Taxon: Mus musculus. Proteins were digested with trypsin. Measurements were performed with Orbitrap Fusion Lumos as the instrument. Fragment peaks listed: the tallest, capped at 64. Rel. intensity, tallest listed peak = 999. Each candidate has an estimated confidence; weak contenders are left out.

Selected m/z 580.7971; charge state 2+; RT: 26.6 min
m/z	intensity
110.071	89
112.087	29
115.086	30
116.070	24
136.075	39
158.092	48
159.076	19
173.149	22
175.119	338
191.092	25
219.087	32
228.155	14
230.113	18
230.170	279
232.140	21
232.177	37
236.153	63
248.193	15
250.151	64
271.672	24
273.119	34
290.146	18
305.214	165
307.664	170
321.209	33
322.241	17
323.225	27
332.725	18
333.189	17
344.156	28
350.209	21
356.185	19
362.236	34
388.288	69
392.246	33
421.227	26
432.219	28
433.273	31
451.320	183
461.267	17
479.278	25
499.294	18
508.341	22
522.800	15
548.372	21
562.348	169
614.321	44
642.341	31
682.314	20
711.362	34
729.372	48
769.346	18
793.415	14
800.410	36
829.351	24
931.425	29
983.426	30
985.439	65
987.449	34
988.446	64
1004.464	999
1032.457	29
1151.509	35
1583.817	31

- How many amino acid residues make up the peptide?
  A total of 8 residues.

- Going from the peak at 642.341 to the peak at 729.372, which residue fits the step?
  Between the peaks lies a gap of 87.031, matching serine (S), for which the residue mass is 87.032.

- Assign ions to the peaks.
  175.12 is y1 +R | 290.15 is y2 +D | 432.22 is y4 +AA | 682.31 is y6 +YS | 769.35 is y7 +S | 392.25 is b1 +[TMTpro]-S | 479.28 is b2 +S | 642.34 is b3 +Y | 729.37 is b4 +S | 800.41 is b5 +A | 158.09 is y1-NH3 | 273.12 is y2-NH3 | 344.16 is y3-NH3 | 461.27 is b2-H2O | 711.36 is b4-H2O | 112.09 is immonium R-NH3 | 136.08 is immonium Y | 305.21 is whole tag

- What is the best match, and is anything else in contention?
  [TMTpro]-SSYSAADR (99%)

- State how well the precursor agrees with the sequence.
  The expected m/z is 580.7970, making the error +0.2 ppm.

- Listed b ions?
  b1, b2, b3, b4 and b5.